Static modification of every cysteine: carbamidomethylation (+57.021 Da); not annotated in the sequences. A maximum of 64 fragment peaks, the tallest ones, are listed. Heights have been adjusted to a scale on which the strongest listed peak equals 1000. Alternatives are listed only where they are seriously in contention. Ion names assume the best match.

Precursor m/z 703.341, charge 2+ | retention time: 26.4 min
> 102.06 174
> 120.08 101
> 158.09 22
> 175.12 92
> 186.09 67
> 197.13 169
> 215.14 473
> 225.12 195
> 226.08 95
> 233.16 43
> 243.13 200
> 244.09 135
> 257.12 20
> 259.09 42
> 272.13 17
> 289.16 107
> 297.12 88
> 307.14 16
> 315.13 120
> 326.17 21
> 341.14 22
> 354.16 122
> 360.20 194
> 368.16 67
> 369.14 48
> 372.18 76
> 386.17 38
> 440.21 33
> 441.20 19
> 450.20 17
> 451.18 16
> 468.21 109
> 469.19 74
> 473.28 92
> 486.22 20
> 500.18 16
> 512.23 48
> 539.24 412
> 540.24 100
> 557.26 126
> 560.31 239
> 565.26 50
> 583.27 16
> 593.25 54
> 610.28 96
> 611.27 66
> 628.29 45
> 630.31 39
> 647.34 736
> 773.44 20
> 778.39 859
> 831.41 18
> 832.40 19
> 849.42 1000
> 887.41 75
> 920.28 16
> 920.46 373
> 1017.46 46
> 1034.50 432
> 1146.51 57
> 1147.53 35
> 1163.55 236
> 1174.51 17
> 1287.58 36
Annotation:
- y1, 175.12
- y2, 289.16
- y3, 360.20
- y4, 473.28
- y5, 560.31
- y6, 647.34
- y7, 778.39
- y8, 849.42
- y9, 920.46
- y10, 1034.50
- y11, 1163.55
- b2, 243.13
- b3, 372.18
- b4, 486.22
- b5, 557.26
- b6, 628.29
- y1-NH3, 158.09
- y2-NH3, 272.13
- y8-H2O, 831.41
- y8-NH3, 832.40
- y11-NH3, 1146.51
- b2-H2O, 225.12
- b3-H2O, 354.16
- b4-H2O, 468.21
- b4-NH3, 469.19
- b5-H2O, 539.24
- b6-H2O, 610.28
- b6-NH3, 611.27
- a1, 102.06
- a2, 215.14
- int(NA), 186.09
- int(EN-H2O), 226.08
- int(EN), 244.09
- int(NAA), 257.12
- int(ENA-H2O), 297.12
- int(ENA), 315.13
- int(ENAA), 386.17
Plausible peptides:
* ELENAAMSSIANR - 99%
Mods: none
Chemical formula: C56H96N18O22S
Calculated mass: 1404.6667 Da
Intensity explained: 86%
Backbone bonds with an ion: 11 of 12
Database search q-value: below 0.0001
Protein's organism: Nezara viridula
Neutral mass: 1404.667 Da

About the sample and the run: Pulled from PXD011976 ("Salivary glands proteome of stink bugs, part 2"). Origin (species): Nezara viridula. Salivary glands from four mature females dissected, crushed and sonicated in extraction buffer; reduced, alkylated, cleaned up with a 2D Clean-Up Kit, digested in solution with trypsin; LC-MS/MS on Q Exactive Plus, positive ion mode. Sample conditions: material: salivary glands; sex and stage: mature female; extract: soluble protein extract, trypsin digest. The digest was prepared with trypsin. The mass spectrometer used for acquisition was Q Exactive Plus.